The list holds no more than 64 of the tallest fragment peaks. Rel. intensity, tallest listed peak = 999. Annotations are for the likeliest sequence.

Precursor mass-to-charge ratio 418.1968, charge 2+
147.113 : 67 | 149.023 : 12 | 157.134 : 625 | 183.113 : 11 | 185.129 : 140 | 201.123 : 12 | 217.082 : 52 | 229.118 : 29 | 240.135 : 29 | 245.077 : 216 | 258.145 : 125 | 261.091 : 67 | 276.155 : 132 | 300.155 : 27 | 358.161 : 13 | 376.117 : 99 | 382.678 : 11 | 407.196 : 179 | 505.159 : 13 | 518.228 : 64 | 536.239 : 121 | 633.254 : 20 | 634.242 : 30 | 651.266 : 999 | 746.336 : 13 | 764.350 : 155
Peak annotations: 147.113: y1 +K, 276.155: y2 +E, 407.196: y3 +M, 536.239: y4 +E, 651.266: y5 +D, 764.350: y6 +L, 382.678: y6^2+, 185.129: b2 +AL, 300.155: b3 +D, 258.145: y2-H2O, 518.228: y4-H2O, 633.254: y5-H2O, 634.242: y5-NH3, 746.336: y6-H2O, 157.134: a2, 201.123: internal-LD-CO, 217.082: internal-DE-CO, 229.118: internal-LD, 245.077: internal-DE, 261.091: internal-EM, 358.161: internal-LDE, 376.117: internal-DEM, 505.159: internal-DEME
Candidates, best first:
1. ALDEMEK	0.99
Modified residues: none
Theoretical neutral mass: 834.3793 Da
Intensity explained: 98%
Bonds covered: 6 of 6
From protein: Paraspeckle component 1 (Pspc1, Q8R326)
Protein positions: 280-286
Measured neutral mass: 834.379 Da
Order taken from the database: none

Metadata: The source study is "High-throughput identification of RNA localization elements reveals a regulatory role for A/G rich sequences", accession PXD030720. Sample from Mus musculus. The sample: material: RNA pull-down eluate from differentiated neuronal cell lysate; extract: desthiobiotinylated RNA affinity purification. Digestion was done with trypsin. What were the spectra measured on? Q Exactive HF. The peak lists were processed by MaxQuant, which moves fragments of known charge to their 1+ m/z.